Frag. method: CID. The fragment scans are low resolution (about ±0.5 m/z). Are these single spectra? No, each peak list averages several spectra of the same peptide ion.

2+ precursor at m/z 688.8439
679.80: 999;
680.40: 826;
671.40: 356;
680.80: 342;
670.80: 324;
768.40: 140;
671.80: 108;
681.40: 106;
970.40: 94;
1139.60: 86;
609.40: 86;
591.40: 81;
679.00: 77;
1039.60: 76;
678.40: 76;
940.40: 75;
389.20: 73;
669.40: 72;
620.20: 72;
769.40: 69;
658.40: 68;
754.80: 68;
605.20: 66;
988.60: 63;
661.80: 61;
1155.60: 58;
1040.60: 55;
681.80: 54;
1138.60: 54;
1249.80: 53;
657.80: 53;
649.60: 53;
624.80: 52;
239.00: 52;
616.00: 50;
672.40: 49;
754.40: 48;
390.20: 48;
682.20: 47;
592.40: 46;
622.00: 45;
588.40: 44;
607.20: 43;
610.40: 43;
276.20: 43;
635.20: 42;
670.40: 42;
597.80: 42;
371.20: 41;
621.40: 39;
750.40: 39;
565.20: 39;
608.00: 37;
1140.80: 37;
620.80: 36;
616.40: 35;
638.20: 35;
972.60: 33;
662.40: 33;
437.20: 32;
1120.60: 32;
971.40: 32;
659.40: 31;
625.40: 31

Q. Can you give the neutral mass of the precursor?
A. Evaluating 2 × (m/z − 1.00728) gives 1375.673 Da.

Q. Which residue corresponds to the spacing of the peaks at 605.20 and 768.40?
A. Gap 163.20: tyrosine (Y), residue mass 163.06.

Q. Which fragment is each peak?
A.
239.00  b2
371.20  y4-H2O
389.20  y4
437.20  b4
588.40  y6-NH3
591.40  b6-H2O
605.20  y6
609.40  b6
610.40  b6+i
679.80  parent-H2O^2
750.40  y7-H2O
754.40  b7-H2O
768.40  y7
769.40  y7+i
940.40  y9
970.40  b9-H2O
971.40  b9-H2O+i
988.60  b9
1039.60  y10
1040.60  y10+i
1120.60  y11-H2O
1138.60  y11
1155.60  b11-H2O

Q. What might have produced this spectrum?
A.
1) HTVVGDYTDGKGK - 99%

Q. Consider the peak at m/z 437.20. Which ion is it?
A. The peak at m/z 437.20 comes from b4, that is, the first 4 residues (HTVV), charge 1+.